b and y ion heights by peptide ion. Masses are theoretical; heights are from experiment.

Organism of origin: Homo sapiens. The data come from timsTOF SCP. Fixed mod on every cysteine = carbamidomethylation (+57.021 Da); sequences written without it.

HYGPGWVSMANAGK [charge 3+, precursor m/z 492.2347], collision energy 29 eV
275.171 54% <y3>
301.130 59% <b2>
358.151 54% <b3>
389.214 51% <y4>
460.251 100% <y5>
512.225 62% <b5>
591.292 79% <y6>
669.319 42% <y13 2+>
678.324 87% <y7>
698.305 65% <b6>
777.392 49% <y8>
797.373 32% <b7>
884.405 13% <b8>

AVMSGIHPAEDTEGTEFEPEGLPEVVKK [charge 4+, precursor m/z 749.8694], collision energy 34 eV
374.276 99% <y3>
389.185 65% <b4>
548.324 100% <y10 2+>
554.758 40% <b11 2+>
602.387 6% <y5>
612.845 16% <y11 2+>
686.380 82% <y12 2+>
699.440 31% <y6>
869.545 30% <y8>
951.415 53% <b18 2+>
1095.641 35% <y10>
1219.590 62% <y22 2+>

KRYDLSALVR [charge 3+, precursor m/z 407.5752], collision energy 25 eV
382.208 99% <b6 2+>
387.271 86% <y3>
458.309 100% <y4>
545.341 83% <y5>
563.294 53% <b4>
763.410 63% <b6>